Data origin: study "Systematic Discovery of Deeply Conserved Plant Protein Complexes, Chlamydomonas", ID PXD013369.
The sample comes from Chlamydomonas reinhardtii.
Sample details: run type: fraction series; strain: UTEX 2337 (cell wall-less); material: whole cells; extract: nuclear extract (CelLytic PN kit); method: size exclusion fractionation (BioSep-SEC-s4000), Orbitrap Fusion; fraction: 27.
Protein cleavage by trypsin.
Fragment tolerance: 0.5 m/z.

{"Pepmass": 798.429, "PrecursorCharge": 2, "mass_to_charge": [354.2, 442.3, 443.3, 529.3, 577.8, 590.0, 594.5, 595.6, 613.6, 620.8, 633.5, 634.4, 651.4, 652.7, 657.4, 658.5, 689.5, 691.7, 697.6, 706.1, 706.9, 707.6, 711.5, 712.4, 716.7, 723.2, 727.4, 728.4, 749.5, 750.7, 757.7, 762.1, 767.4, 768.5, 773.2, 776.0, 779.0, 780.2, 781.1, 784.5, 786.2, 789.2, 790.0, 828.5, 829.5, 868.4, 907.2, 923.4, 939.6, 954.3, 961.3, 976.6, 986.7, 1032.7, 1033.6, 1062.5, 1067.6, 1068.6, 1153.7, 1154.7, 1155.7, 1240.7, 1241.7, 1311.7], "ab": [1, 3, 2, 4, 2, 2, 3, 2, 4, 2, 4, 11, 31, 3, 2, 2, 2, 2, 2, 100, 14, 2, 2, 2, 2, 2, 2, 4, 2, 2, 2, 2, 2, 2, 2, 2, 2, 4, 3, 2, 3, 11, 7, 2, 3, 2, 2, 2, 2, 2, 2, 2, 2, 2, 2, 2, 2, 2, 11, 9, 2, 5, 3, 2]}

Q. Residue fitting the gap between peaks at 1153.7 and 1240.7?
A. The gap equals 87.0 and corresponds to serine (S), which has a residue mass of 87.0.

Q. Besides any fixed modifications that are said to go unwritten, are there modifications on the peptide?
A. No, nothing to report.

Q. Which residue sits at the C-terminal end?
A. Arginine (R)

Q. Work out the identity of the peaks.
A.
442.3  y4
443.3  b6
529.3  y5
620.8  y12++
651.4  b8-NH3
657.4  y6
727.4  y15++
728.4  y7
767.4  b9
789.2  precursor-H2O++
829.5  y8
939.6  b11
1067.6  b12
1068.6  b12 iso1
1153.7  y11
1240.7  y12
1241.7  y12 iso1

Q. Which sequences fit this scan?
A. AAAAASPQVTAQSPLGR
Est. probability: 0.99

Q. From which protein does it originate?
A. Protein kinase domain-containing protein (CHLRE_10g431950v5, A0A2K3D9X3), residues 1345 to 1361.

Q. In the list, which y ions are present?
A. y4, y5, y6, y7, y8, y11, y12 and y15.